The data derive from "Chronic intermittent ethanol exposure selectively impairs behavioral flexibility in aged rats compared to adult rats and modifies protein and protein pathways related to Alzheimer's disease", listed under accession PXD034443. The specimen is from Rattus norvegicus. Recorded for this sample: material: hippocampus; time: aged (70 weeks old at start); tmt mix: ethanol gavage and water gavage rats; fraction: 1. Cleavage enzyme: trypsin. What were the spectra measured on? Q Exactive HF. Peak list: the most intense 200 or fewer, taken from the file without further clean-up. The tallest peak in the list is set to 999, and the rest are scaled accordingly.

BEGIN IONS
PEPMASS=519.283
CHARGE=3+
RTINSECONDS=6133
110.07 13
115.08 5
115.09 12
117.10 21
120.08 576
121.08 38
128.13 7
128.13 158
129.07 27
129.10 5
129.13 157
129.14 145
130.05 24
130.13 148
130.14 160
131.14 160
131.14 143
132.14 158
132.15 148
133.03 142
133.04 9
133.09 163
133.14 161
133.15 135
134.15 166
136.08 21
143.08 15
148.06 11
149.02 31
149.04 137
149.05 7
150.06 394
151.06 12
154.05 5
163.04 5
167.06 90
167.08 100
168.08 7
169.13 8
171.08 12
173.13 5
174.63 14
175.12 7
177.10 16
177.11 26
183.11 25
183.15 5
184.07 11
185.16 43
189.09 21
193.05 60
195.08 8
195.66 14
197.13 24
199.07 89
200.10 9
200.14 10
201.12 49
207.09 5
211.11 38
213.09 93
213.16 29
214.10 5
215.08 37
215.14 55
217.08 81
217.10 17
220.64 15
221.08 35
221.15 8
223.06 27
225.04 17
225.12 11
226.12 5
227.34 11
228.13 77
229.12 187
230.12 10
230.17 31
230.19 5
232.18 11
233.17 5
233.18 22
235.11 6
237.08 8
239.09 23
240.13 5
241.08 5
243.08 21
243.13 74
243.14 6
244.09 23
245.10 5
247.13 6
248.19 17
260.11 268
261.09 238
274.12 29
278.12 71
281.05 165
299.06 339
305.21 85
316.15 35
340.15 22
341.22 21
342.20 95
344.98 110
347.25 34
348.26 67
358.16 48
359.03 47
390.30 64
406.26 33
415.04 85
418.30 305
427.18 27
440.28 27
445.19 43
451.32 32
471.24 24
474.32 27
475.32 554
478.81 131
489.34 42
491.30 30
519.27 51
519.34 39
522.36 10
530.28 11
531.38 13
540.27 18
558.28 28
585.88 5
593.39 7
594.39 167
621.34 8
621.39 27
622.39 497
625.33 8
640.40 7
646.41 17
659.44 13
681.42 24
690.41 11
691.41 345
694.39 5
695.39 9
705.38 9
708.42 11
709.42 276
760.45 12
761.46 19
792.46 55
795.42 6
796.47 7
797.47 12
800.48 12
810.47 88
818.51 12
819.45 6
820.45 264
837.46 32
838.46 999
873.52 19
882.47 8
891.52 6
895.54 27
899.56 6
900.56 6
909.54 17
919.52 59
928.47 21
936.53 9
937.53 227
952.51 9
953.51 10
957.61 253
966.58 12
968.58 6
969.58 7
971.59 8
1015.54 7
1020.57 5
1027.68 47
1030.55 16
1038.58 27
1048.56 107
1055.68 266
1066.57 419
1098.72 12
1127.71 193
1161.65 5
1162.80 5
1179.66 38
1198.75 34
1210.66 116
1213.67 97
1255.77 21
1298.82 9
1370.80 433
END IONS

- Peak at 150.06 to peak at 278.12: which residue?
  Taking the difference yields 128.06, in agreement with glutamine (Q), residue mass 128.06.

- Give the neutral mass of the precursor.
  1554.827 Da, calculated as (m/z − 1.00728) × 3.

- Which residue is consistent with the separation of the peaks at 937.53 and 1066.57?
  The gap is 129.04, which matches glutamate (E), residue mass 129.04.

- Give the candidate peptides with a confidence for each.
  [TMTpro]-LGFSEVELVQM [near certain]

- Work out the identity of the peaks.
  120.08 (imm(F)); 121.08 (imm(F) M+1); 128.13 (reporter ion); 128.13 (reporter ion); 129.13 (reporter ion); 129.14 (reporter ion); 130.13 (reporter ion); 130.14 (reporter ion); 131.14 (reporter ion); 131.14 (reporter ion); 132.14 (reporter ion); 132.15 (reporter ion); 133.14 (reporter ion); 133.15 (reporter ion); 134.15 (reporter ion); 150.06 (y1); 151.06 (y1 M+1); 185.16 (int LV-28); 189.09 (int SE-28); 199.07 (int SE-18); 200.14 (int VQ-28); 201.12 (int EV-28); 211.11 (int EV-18); 213.16 (int LV); 215.14 (int EL-28); 217.08 (int SE); 217.10 (int FS-18); 225.12 (int EL-18); 228.13 (int VQ); 229.12 (int EV); 230.12 (int EV M+1); 235.11 (int FS); 243.13 (int EL); 260.11 (y2-18); 261.09 (y2-17); 278.12 (y2); 305.21 (intact tag); 316.15 (int SEV); 340.15 (int EVE-18); 341.22 (int LVQ); 342.20 (int VEL); 358.16 (int EVE); 390.30 (a1); 418.30 (b1); 445.19 (int SEVE); 471.24 (int EVEL); 475.32 (b2); 594.39 (a3); 622.39 (b3); 681.42 (a4); 691.41 (b4-18); 709.42 (b4); 810.47 (a5); 820.45 (b5-18); 838.46 (b5); 909.54 (a6); 919.52 (b6-18); 937.53 (b6); 1038.58 (a7); 1048.56 (b7-18); 1066.57 (b7); 1161.65 (b8-18); 1179.66 (b8)

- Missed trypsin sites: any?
  None were missed.

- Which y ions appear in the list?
  y1 and y2.

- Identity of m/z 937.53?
  The peak at m/z 937.53 is b6: the first 6 residues (LGFSEV), charge 1+.

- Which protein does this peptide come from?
  Creatine kinase B-type (Ckb, P07335), residues 342 to 352.